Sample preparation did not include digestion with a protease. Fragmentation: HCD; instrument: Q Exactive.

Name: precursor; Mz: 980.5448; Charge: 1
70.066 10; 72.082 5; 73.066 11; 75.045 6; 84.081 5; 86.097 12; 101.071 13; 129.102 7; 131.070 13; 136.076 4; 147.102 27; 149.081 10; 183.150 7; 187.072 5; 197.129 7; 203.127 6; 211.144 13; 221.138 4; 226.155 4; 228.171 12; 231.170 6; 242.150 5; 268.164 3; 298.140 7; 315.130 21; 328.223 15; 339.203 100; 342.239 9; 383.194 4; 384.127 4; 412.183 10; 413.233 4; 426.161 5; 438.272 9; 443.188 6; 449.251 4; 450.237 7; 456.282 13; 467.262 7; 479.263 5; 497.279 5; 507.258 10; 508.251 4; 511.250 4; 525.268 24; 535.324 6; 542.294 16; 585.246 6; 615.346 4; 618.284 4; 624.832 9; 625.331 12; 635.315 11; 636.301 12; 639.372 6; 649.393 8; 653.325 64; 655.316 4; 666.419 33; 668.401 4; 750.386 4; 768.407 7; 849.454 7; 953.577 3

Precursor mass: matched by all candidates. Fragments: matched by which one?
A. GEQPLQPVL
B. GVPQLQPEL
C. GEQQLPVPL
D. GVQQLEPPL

A
Compare the matched b and y ions: 11 for A, 1 for B, 7 for C and 1 for D.

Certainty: very high, 99%
Fragment ions: 231.170 = y2; 328.223 = y3; 456.282 = y4; 666.419 = y6; 187.072 = b2; 315.130 = b3; 412.183 = b4; 525.268 = b5; 653.325 = b6; 750.386 = b7; 849.454 = b8; 438.272 = y4-H2O; 649.393 = y6-NH3; 507.258 = b5-H2O; 635.315 = b6-H2O; 636.301 = b6-NH3; 625.331 = a6; 339.203 = int QPL; 467.262 = int QPLQ; 535.324 = int PLQPV; 70.066 = immonium P; 72.082 = immonium V; 86.097 = immonium L/I; 101.071 = immonium Q